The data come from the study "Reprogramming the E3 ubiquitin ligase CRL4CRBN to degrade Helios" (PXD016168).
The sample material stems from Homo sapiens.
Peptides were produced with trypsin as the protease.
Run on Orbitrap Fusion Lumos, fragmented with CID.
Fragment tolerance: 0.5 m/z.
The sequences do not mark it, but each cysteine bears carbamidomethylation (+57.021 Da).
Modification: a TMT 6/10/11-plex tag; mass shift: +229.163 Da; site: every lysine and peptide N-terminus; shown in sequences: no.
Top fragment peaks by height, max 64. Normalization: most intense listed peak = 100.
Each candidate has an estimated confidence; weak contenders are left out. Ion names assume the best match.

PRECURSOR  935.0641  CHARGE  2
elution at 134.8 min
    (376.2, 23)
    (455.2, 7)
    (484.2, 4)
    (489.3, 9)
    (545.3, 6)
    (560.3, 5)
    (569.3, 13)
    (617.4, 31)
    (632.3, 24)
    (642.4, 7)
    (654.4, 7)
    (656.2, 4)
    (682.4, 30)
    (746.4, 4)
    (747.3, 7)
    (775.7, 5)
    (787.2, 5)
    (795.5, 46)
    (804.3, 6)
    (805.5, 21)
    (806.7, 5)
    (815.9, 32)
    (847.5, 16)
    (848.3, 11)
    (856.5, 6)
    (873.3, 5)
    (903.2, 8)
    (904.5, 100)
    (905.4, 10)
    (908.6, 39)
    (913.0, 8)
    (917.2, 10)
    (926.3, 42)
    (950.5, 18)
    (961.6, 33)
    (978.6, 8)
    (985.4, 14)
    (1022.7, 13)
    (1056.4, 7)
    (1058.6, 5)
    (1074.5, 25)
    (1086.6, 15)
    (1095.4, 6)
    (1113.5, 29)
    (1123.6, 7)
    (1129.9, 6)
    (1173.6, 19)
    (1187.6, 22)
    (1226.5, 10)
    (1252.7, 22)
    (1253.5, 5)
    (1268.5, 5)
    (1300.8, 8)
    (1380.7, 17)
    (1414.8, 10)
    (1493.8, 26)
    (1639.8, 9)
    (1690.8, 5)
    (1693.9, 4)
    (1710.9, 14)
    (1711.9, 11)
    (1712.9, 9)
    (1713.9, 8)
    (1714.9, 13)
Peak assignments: 376.2 y1, 489.3 y2, 560.3 y3, 617.4 y4, 746.4 y5, 847.5 y6, 961.6 y7, 1074.5 y8, 1187.6 y9, 1300.8 y10, 1414.8 y11, 455.2 b2, 569.3 b3, 682.4 b4, 795.5 b5, 908.6 b6, 1022.7 b7, 1123.6 b8, 1252.7 b9, 1380.7 b11, 1493.8 b12, 654.4 a4, 926.3 precursor-18^2, 1253.5 b9 13C
Match: PQNLLINTEGAIK [0.99]
Mods: only the fixed ones
Formula: C78[13C]8H147N19[15N]2O24
Calculated mass: 1868.1137 Da
Explained intensity: 48%
Bonds covered: 11 of 12
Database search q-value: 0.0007
Protein: Cyclin-dependent kinase 2 (CDK2, P24941)
Species: Homo sapiens
Observed mass: 1868.114 Da
Stretches of unproven order: P1-Q2